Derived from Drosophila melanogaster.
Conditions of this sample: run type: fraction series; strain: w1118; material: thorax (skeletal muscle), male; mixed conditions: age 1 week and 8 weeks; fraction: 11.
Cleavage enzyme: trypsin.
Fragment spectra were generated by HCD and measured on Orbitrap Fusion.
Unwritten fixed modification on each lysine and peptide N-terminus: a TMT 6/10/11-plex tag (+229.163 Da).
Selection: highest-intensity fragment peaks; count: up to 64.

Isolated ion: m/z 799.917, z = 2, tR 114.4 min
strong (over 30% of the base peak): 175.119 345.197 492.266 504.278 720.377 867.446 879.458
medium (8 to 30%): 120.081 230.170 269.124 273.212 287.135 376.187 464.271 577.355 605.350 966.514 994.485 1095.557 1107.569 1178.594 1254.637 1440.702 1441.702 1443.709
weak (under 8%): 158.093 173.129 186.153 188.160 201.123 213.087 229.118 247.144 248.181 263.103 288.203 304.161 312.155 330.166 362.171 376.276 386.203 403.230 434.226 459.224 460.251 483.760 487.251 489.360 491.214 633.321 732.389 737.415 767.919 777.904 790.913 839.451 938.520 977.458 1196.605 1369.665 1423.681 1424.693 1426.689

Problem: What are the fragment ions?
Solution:
y1+ +R	175.119
y2+ +E	304.161
y3+ +V	403.230
y4+ +T	504.278
y5+ +E	633.321
y6+ +V	732.389
y7+ +F	879.458
y8+ +D	994.485
y9+ +I	1107.569
y10+ +F	1254.637
b1+ +D	345.197
b2+ +F	492.266
b3+ +I	605.350
b4+ +D	720.377
b5+ +F	867.446
b6+ +V	966.514
b7+ +E	1095.557
b8+ +T	1196.605
y1-NH3+	158.093
y2-NH3+	287.135
y3-NH3+	386.203
y4-NH3+	487.251
y8-NH3+	977.458
b8-H2O+	1178.594
a2+	464.271
a3+	577.355
a5+	839.451
a6+	938.520
prec-H2O++	790.913
internal TV-CO	173.129
internal TV	201.123
internal ID	229.118
internal FV	247.144
internal DF	263.103
internal VET-H2O	312.155
internal VET	330.166
internal DFV	362.171
internal FID	376.187
internal DFVE	491.214
immonium F	120.081
cleaved tag	230.170

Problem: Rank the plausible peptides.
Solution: DFIDFVETVER
Certainty: 0.99

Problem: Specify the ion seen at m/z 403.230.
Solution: m/z 403.230 is assigned as y3+, that is, the last 3 residues (VER), charge 1+.

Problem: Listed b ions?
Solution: b1, b2, b3, b4, b5, b6, b7 and b8.

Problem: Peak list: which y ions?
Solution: y1, y2, y3, y4, y5, y6, y7, y8, y9 and y10.